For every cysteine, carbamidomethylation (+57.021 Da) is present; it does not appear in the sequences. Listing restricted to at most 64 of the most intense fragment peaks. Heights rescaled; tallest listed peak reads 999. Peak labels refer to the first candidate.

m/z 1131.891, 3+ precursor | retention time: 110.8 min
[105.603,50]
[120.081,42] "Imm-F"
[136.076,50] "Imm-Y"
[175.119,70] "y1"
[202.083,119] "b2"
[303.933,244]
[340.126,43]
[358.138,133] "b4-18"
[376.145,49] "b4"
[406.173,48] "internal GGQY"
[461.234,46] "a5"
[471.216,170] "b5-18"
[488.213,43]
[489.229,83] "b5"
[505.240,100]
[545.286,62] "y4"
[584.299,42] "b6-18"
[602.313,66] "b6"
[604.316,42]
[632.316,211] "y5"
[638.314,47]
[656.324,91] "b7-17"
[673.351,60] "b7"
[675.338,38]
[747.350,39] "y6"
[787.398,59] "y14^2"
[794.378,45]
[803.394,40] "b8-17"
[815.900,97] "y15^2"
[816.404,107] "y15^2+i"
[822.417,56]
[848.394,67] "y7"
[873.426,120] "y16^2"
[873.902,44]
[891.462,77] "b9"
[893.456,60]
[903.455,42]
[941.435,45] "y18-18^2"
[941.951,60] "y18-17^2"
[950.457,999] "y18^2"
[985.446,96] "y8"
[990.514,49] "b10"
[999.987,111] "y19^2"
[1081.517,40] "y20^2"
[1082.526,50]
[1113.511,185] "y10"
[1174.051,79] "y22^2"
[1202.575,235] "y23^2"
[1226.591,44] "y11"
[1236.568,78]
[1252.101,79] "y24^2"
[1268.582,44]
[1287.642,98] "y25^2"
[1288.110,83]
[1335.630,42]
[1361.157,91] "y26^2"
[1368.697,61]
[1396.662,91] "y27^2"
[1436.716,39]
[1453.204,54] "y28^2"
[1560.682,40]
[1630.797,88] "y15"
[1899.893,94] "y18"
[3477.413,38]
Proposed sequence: NSSSIIAFAVGGQYVPGN(deam)GFSLIGAHTDSPCLR
Posterior probability: 98%
PTMs: deamidation on N18
Chemical formula: C149H229N41O48S
Explained intensity: 77%
Bonds covered: 23 of 32
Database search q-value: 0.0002
Order not fixed by the main ion series: N1-S2, G12-Q13, P16-G17, F20-L22, G24-A25, P30-L32

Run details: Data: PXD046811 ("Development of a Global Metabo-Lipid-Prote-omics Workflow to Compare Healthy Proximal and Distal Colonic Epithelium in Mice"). In terms of species, the sample is from Mus musculus. The sample: genotype: wild type; health: healthy. Digestion was done with trypsin. Instrument used: Q Exactive HF-X. Fragmentation used: HCD.